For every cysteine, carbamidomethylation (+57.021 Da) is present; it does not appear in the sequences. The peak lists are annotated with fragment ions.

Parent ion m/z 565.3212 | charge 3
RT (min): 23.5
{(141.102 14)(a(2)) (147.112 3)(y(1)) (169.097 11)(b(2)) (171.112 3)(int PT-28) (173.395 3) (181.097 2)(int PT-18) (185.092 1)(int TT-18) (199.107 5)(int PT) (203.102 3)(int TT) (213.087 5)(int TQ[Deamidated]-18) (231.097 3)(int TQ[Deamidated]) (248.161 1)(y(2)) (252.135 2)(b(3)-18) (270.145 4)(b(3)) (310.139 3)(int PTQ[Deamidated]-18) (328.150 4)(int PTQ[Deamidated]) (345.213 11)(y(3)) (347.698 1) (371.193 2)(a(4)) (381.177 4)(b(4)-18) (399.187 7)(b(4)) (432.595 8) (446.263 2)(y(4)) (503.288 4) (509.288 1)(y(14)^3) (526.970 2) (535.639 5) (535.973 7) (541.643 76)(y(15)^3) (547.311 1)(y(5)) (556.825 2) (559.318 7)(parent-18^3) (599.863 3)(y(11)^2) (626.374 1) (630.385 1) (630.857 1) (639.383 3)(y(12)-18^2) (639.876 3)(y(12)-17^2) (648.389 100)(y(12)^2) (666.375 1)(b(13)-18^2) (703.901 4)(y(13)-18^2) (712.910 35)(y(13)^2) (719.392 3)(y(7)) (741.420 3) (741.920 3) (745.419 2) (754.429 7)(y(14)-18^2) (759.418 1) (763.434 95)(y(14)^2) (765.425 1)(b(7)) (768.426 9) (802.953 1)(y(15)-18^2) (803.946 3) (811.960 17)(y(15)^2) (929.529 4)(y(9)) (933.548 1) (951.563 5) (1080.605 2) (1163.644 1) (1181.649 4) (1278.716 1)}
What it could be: {"APTQ[Deamidated]PLRPIATTTPTK": "99%"}
Modified residues: deamidation on Q4
Error: +0.4 ppm
Explained intensity: 86%
Bond coverage: 12 of 15
Source protein: histidine kinase (mprB, A0A0D8FXP7)
Organism: Ferrimicrobium acidiphilum
Order not shown by the fragments: L6-R7, P8-I9, A10-T11

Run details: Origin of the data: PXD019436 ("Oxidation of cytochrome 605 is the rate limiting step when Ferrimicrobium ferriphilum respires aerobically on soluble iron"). Organism of origin: Ferrimicrobium acidiphilum DSM 19497. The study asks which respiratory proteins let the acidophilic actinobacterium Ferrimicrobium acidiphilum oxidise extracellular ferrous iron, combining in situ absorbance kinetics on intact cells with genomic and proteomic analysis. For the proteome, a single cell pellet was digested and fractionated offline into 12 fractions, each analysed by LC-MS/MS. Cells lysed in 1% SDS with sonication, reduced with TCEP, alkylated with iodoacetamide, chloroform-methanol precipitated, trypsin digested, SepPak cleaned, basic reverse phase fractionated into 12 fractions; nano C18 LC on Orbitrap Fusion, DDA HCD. Sample conditions: run type: fraction series; strain: DSM 19497; material: cells; fraction: basic reverse phase fraction 08. The protein sample was treated with trypsin for digestion. MS instrument: Orbitrap Fusion | fragmentation: HCD.